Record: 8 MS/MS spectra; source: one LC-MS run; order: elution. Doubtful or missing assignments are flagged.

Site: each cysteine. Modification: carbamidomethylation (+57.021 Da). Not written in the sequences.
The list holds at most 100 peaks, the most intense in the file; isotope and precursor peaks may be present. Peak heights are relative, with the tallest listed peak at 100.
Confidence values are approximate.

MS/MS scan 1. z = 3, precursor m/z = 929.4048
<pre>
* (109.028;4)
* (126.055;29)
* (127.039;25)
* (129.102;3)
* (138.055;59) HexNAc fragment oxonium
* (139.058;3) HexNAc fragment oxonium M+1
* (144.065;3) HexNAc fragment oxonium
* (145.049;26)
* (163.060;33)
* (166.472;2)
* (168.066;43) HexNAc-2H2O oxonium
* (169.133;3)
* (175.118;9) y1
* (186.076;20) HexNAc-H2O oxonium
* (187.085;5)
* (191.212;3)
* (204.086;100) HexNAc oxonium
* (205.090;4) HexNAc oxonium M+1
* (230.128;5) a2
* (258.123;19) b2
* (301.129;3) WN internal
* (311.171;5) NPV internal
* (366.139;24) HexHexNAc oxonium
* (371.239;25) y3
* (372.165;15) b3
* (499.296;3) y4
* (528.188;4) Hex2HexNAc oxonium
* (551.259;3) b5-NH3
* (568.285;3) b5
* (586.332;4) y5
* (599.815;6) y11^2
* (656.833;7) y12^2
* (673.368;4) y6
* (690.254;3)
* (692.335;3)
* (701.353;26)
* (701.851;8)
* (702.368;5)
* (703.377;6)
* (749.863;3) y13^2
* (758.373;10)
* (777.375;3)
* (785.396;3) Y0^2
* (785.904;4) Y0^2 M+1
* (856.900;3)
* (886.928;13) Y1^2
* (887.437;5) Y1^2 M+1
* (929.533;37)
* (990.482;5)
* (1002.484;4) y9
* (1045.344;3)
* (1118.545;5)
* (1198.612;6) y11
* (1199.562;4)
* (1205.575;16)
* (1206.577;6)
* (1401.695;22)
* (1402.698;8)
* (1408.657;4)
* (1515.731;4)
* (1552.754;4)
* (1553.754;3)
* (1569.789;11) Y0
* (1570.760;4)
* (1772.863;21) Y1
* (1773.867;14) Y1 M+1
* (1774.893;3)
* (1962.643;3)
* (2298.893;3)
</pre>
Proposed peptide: AWNPVSQN(HexNAc2Hex5)SSQPVR, 90%
Taxon: Mus musculus; Residues whose order the peaks leave open: P4-V5, S6-N8, P12-V13

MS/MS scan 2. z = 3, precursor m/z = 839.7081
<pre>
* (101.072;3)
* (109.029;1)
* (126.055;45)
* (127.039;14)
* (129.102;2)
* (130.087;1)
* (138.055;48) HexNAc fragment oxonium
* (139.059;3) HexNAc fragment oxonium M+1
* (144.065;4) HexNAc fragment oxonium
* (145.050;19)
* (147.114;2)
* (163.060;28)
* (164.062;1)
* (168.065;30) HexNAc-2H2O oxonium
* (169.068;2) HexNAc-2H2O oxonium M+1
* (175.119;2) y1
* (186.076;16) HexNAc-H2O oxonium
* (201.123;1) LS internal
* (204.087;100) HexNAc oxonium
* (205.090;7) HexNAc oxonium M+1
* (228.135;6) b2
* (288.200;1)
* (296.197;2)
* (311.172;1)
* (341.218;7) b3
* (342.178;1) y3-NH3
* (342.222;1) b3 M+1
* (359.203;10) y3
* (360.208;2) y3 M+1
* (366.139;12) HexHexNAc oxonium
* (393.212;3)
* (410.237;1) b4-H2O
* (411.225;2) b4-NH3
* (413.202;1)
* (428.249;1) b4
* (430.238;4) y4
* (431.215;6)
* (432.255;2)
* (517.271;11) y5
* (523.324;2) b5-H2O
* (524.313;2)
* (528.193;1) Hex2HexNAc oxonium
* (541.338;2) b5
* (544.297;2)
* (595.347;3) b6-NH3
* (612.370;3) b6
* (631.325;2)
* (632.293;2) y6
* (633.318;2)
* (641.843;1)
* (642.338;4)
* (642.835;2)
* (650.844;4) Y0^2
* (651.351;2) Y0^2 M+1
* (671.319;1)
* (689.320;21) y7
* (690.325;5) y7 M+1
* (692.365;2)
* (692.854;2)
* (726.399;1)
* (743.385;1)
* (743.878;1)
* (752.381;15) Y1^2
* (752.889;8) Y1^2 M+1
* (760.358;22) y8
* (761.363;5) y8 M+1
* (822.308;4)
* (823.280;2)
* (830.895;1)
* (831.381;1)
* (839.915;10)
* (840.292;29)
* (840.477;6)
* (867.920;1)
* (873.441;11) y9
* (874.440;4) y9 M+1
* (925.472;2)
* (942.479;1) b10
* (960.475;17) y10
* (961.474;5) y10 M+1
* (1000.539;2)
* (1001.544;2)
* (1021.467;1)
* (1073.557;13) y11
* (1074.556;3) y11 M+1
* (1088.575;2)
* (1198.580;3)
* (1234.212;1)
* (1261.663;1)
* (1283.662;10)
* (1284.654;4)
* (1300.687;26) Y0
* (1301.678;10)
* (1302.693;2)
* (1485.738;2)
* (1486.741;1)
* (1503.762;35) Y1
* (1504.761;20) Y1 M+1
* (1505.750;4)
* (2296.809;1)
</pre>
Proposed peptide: LN(HexNAc2Hex5)LSLAGDSAPSR, 90%
Taxon: Mus musculus; Residues whose order the peaks leave open: L1-N2, P11-S12

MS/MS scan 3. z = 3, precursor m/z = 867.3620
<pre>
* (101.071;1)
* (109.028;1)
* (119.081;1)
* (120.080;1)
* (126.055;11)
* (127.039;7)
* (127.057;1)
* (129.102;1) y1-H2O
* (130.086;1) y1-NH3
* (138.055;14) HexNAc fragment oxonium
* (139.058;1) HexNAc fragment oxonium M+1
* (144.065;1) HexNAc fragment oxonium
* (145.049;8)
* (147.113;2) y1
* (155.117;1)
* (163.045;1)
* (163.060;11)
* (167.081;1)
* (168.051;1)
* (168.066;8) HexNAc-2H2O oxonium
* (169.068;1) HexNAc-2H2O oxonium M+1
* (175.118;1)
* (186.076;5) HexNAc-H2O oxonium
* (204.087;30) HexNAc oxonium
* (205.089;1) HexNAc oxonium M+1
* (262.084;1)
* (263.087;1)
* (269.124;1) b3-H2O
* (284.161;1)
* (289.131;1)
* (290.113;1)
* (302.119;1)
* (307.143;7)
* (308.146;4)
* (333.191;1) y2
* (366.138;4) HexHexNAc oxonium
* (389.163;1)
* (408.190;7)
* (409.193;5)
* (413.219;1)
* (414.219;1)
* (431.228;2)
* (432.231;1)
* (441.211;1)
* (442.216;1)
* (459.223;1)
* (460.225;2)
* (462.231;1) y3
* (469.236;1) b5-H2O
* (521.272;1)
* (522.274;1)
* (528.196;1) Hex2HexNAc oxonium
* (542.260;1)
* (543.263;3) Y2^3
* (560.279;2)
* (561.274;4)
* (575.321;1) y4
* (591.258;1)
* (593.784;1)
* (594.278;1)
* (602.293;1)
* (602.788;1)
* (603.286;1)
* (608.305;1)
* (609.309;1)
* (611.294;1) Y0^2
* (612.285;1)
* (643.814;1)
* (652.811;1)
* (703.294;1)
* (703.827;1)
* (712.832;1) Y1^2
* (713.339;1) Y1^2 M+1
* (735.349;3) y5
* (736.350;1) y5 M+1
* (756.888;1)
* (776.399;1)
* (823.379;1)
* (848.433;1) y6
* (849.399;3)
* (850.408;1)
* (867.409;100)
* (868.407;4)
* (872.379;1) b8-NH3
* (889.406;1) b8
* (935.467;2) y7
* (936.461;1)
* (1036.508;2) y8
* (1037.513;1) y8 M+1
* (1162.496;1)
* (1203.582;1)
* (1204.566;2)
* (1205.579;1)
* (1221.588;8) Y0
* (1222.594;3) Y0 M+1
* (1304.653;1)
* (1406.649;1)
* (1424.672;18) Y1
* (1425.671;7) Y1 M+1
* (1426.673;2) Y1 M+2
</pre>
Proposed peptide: AN(HexNAc2Hex6)TSICLEWK, 90%
Residues whose order the peaks leave open: A1-N2

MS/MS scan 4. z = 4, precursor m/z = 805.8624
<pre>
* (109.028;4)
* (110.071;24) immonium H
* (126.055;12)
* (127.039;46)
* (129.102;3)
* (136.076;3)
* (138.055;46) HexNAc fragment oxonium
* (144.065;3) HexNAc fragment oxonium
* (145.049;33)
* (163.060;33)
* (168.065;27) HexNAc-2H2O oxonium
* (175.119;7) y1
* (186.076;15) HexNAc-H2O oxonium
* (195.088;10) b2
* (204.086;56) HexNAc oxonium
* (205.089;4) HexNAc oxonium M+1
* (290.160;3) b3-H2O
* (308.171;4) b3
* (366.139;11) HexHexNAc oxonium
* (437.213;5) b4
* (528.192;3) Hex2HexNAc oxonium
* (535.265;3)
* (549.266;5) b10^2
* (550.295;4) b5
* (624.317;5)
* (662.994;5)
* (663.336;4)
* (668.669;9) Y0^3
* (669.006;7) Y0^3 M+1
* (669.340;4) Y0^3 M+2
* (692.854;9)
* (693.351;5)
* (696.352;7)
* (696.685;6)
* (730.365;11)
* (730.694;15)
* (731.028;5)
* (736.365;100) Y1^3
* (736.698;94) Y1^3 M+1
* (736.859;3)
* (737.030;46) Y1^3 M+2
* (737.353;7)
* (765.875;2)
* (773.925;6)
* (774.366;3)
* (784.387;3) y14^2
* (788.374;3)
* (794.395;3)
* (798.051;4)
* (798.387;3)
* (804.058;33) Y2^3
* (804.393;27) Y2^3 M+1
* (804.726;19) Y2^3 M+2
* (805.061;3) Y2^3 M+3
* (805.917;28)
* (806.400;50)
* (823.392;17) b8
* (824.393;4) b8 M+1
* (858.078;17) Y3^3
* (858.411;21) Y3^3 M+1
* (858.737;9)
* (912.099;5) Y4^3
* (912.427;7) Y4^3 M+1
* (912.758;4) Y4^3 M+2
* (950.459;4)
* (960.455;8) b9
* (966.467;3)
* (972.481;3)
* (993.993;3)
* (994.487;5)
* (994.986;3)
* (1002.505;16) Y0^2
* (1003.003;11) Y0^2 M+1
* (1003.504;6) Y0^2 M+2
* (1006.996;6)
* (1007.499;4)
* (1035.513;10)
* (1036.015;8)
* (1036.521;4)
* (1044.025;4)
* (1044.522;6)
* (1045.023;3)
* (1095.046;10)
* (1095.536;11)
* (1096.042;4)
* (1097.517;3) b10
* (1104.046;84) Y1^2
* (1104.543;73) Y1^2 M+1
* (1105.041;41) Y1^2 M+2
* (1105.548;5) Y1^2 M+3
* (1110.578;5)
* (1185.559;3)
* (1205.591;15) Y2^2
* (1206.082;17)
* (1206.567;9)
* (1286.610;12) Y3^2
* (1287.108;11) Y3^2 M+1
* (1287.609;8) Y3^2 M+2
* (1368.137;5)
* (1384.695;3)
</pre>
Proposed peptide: HGLELASDHHGN(HexNAc2Hex5)FSITLR, 90%
Taxon: Mus musculus; Residues whose order the peaks leave open: H1-G2, A6-D8, G11-L17

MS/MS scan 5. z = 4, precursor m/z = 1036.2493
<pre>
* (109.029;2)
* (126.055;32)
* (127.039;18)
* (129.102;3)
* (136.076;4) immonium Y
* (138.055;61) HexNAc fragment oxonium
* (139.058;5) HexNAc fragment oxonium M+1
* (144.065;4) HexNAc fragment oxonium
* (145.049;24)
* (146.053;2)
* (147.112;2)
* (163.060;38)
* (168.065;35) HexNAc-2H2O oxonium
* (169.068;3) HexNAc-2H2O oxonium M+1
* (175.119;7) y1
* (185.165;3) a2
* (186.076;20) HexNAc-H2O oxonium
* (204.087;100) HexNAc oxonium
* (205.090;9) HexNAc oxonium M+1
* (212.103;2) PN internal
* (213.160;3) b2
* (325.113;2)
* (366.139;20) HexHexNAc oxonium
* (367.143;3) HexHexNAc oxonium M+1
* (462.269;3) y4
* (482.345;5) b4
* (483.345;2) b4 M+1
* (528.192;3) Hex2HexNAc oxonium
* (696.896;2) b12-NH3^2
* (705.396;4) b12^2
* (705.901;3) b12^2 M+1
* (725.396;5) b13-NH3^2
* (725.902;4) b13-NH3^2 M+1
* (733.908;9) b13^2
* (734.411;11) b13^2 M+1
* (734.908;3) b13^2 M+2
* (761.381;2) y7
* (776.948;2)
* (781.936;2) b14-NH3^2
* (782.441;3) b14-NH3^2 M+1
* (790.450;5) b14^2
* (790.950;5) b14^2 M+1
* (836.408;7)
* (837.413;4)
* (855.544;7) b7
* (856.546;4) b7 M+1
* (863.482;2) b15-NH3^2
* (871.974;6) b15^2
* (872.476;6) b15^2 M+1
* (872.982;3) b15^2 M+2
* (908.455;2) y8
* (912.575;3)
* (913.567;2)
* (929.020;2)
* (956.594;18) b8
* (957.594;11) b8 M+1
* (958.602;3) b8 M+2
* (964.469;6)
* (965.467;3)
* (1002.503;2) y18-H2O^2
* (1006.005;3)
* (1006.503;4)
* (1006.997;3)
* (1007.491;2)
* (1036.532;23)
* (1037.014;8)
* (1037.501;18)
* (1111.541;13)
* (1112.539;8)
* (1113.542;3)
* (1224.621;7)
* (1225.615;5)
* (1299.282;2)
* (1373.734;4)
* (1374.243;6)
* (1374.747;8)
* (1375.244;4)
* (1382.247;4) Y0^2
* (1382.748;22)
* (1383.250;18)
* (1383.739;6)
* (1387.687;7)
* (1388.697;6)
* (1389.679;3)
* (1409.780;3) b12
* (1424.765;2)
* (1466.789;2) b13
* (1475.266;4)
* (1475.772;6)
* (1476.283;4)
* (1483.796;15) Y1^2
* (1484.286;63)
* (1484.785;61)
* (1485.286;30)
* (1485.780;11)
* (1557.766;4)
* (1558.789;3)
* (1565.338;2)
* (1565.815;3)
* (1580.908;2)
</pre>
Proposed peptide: VILRPYLTPNNQGLYIFQGN(HexNAc2Hex6)STVR, 90%
Taxon: Mus musculus; Residues whose order the peaks leave open: V1-I2, L3-R4, P5-L7, P9-Q12, Q18-N20, S21-V23

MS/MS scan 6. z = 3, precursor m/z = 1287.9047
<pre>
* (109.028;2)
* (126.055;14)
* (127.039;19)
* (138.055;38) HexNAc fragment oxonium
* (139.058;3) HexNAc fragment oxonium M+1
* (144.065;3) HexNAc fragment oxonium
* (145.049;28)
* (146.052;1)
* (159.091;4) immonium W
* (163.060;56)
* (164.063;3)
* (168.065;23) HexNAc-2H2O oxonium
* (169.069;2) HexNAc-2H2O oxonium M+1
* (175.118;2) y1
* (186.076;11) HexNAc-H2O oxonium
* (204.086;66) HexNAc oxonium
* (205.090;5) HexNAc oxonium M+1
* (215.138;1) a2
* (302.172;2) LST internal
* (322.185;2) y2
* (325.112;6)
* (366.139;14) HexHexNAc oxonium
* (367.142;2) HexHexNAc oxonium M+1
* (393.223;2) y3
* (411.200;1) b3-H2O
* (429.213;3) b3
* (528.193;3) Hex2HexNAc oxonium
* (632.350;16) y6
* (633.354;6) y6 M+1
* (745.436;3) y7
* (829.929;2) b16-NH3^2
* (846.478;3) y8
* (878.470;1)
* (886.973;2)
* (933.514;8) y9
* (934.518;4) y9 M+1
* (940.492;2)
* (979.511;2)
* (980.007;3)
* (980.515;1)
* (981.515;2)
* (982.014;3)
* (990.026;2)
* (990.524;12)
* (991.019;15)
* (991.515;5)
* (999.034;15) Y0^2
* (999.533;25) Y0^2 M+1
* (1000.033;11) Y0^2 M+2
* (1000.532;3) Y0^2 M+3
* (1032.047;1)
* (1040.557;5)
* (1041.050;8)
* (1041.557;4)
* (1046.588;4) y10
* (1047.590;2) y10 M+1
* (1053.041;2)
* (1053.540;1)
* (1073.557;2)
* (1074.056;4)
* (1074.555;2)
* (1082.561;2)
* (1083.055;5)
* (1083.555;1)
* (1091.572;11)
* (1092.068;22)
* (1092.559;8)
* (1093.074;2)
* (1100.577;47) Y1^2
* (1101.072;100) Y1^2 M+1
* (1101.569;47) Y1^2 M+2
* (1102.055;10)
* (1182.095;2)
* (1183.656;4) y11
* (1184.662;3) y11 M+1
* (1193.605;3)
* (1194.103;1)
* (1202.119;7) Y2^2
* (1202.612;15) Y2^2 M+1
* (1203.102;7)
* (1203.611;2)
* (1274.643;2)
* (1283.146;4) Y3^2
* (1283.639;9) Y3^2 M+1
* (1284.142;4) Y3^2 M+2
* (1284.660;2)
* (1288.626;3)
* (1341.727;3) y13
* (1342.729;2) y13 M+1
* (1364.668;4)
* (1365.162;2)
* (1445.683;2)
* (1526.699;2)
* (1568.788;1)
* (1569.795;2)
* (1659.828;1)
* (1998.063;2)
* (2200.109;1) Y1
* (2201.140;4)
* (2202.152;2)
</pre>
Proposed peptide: ELWLN(HexNAc2Hex9)GTHLSTLPAAAFR, 90%
Taxon: Mus musculus; Residues whose order the peaks leave open: E1-W3, L4-N5, G6-T7, P13-A15

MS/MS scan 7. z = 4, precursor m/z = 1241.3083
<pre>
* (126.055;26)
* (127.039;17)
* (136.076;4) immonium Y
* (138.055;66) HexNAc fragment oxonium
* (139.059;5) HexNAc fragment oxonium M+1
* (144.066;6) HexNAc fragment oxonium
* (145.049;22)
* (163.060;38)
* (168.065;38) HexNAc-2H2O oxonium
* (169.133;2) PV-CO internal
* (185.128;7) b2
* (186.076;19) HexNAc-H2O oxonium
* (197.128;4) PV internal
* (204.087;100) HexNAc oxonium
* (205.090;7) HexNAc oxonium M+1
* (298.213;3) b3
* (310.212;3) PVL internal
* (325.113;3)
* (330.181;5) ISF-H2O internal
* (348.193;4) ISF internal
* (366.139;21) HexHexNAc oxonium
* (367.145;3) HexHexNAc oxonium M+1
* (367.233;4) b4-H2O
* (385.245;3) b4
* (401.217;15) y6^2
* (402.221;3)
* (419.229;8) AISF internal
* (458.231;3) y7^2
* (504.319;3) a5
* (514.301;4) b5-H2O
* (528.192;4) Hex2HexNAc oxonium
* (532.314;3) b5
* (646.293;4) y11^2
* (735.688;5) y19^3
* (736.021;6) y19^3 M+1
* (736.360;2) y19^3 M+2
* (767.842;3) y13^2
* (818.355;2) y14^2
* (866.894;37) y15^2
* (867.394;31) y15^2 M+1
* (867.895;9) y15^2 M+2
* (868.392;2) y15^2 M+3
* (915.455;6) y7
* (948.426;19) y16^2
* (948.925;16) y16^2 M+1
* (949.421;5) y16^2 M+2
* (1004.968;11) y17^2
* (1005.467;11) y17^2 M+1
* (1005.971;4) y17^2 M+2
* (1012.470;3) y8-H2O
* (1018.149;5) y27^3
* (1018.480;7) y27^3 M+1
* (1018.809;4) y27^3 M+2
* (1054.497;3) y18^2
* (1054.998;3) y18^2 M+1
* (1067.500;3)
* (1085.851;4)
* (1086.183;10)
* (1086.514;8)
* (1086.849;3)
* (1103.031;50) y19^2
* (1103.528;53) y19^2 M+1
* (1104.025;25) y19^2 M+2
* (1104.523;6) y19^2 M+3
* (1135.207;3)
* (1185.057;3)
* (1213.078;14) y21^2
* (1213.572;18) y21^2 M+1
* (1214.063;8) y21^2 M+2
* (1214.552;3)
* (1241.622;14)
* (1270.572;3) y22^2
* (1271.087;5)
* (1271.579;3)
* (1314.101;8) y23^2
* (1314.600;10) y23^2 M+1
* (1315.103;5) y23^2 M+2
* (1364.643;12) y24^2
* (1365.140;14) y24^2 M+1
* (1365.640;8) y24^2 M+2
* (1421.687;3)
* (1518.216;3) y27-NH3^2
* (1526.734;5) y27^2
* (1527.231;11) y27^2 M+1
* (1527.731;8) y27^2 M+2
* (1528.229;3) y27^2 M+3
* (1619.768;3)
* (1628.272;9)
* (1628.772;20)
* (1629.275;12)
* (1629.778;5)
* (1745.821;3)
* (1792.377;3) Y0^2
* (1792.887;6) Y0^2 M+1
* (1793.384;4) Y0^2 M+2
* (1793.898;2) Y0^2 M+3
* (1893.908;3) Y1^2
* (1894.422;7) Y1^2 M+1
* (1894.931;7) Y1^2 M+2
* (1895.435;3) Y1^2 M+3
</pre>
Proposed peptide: LAISFPN(HexNAc2Hex6)LTSDGYPVLYPTGWSSSDNVNCRPR, 90%
Taxon: Mus musculus; Residues whose order the peaks leave open: L1-A2, P6-L8, G12-Y13, G20-W21, S22-D25, V27-R32

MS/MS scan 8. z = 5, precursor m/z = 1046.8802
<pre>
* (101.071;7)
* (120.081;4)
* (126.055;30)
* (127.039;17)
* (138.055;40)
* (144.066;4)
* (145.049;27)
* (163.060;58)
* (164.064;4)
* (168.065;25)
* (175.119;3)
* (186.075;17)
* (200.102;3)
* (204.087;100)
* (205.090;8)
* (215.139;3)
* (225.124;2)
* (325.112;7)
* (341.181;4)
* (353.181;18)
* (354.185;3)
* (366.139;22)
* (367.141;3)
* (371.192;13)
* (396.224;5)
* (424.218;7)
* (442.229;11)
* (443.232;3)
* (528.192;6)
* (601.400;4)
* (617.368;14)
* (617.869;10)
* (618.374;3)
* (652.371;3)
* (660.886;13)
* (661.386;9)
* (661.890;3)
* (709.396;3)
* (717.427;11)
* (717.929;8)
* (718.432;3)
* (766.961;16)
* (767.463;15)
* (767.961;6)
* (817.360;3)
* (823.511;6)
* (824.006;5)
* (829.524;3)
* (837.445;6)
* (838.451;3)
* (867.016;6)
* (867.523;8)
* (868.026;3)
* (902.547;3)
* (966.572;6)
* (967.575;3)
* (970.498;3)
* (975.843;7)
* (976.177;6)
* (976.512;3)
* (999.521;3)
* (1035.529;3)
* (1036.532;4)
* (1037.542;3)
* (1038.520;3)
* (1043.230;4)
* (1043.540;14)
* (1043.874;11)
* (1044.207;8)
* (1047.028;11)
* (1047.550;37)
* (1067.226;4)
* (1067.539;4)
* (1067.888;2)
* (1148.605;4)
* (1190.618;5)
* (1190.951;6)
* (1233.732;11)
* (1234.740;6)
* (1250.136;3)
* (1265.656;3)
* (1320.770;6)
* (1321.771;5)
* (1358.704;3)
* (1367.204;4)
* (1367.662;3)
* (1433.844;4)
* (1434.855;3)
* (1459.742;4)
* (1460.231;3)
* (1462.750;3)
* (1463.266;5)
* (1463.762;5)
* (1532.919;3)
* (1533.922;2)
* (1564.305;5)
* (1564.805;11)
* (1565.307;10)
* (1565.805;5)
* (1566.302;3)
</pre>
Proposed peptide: no reliable match

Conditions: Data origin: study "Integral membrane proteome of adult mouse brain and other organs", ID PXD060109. Source organism: Mus musculus. Proteolysis: trypsin.